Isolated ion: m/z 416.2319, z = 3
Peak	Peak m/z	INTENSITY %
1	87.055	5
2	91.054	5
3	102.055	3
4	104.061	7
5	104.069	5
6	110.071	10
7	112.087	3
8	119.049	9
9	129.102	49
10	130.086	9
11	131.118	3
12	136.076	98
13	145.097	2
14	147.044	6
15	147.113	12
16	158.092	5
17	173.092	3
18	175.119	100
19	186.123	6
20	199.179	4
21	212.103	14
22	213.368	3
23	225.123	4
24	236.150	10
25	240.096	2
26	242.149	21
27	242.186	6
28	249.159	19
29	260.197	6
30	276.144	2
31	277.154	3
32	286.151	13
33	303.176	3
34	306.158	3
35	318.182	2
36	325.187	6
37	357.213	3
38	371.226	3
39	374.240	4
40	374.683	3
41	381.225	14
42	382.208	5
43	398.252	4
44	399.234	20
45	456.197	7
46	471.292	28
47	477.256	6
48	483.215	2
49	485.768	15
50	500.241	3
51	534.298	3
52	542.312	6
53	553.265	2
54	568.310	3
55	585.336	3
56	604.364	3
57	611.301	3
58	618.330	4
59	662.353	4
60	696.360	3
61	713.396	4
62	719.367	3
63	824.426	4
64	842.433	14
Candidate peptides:
- YLKEQNPNIK (very high)
Modified residues: none; Explained intensity: 54%; Bonds covered: 9 of 9; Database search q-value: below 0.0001; Measured neutral mass: 1245.674 Da; Stretches of unproven order: none
Annotated peaks: N immonium = 87.06, E immonium = 102.06, y1-H2O = 129.10, y1-NH3 = 130.09, Y immonium = 136.08, y1 = 147.11, internal NP = 212.10, y4 2+ = 236.15, y2-H2O = 242.19, a2 = 249.16, y2 = 260.20, b2 = 277.15, internal PNI = 325.19, y3-NH3 = 357.21, internal LKE = 371.23, y3 = 374.24, y4 = 471.29, y8-NH3 2+ = 477.26, y8 2+ = 485.77, b4 = 534.30, y9 2+ = 542.31, y5-NH3 = 568.31, y5 = 585.34, b5 = 662.35, y6-NH3 = 696.36, y6 = 713.40, y7-H2O = 824.43, y7 = 842.43

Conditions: Taxon: Maribacter sp. MAR_2009_72. Experimental condition: strain: MAR_2009_72 (DSM 29384); material: cells; medium: HaHa_100V with 0.3 g/L casamino acids; treatment: galactose; dose: 2 g/L; time: harvest at OD600 0.25. Proteins were subjected to digestion with trypsin. The instrument in this experiment was Q Exactive HF; ions were fragmented by HCD.